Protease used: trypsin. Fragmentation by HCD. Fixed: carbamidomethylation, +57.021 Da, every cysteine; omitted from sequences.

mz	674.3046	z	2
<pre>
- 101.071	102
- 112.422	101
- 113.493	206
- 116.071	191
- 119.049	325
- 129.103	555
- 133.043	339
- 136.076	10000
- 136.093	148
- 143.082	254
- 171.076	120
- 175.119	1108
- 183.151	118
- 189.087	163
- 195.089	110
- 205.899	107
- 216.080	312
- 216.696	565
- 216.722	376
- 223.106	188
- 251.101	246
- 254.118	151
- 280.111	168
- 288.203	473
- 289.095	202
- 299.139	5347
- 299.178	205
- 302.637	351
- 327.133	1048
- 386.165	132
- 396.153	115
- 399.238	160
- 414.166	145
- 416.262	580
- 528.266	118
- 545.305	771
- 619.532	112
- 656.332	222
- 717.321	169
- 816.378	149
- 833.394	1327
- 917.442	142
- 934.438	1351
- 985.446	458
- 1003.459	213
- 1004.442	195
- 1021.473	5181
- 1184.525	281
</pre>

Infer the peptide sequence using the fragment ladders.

The precursor at m/z 674.3046, charge 2+, has a neutral mass of 1346.595 Da.

y series from the C-terminal end, starting value H2O + H+ (19.018):
y1 175.119: +156.101 = R
y2 288.203: +113.084 = L/I
y3 416.262: +128.059 = Q
y4 545.305: +129.043 = E
y6 833.394: +288.089 = a gap, perhaps C(+57.02) + Q
y7 934.438: +101.044 = T
y8 1021.473: +87.035 = S
Subtracting the last y ion from MH+: 326.13 = maybe Y + Y

We read the b series from the N-terminus, starting from a proton (1.007):
b2 327.133: +326.126 = maybe Y + Y
b3 414.166: +87.033 = S

So far the sequence reads [326.126 Da]ST[288.089 Da]EQLR, with masses in place of the unread parts. Any L could be I.

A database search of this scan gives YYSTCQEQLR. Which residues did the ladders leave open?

- YY: calculated 326.127, observed 326.126
- C[Carbamidomethyl]Q: calculated 288.089, observed 288.089
Peptide mass: 1346.593 Da (calculated).

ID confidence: high
Explained peaks: 101.071 Imm-Q, 133.043 Imm-C(cam), 136.076 Imm-Y, 171.076 ST-18 internal, 175.119 y1, 189.087 ST internal, 223.106 YS-28 internal, 251.101 YS internal, 288.203 y2, 289.095 CQ internal, 299.139 a2, 327.133 b2, 386.165 QEQ internal, 396.153 b3-18, 399.238 y3-17, 414.166 b3, 416.262 y3, 545.305 y4, 656.332 y5-17, 833.394 y6, 934.438 y7, 1003.459 y8-18, 1004.442 y8-17, 1021.473 y8